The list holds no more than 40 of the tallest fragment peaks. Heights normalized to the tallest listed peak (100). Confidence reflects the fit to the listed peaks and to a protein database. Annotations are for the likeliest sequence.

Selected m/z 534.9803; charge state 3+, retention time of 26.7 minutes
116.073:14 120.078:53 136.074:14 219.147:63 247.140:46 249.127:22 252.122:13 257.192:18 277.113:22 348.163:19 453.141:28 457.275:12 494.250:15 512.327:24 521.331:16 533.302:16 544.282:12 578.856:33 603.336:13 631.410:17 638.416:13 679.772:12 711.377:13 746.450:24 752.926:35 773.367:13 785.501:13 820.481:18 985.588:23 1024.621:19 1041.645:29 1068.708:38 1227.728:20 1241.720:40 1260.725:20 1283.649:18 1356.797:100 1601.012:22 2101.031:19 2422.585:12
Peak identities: y6 at 746.450; y10^2+ at 578.856; y11 at 1227.728; y12 at 1356.797; b2 at 247.140; b5 at 544.282; b9 at 985.588; y9-H2O at 1041.645; y9-H2O^2+ at 521.331; a2 at 219.147; immonium F at 120.078
Leading candidate: VFEAPTIVKVFKQP (prob. 0.90)
Elemental formula: C78H123N17O19
Calculated mass: 1601.9181 Da
Protein match: CD166 antigen (ALCAM, Q13740)
Residues: 121-134
Order taken from the database: V1-F2, T6-V8, V10-P14

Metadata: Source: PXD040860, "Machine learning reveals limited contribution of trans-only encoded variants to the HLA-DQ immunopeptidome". Sample: Homo sapiens. The sample: run type: fraction series; strain: IHW09031; material: HLA-homozygous B lymphoblastoid cells; medium: RPMI with 15% fetal bovine serum and sodium pyruvate; extract: HLA-DQ-bound peptides (SPVL3 antibody affinity eluate); fraction: RP-HPLC fraction 23. Note that the peptides were measured with no protease digestion. Spectra were acquired on TripleTOF 5600.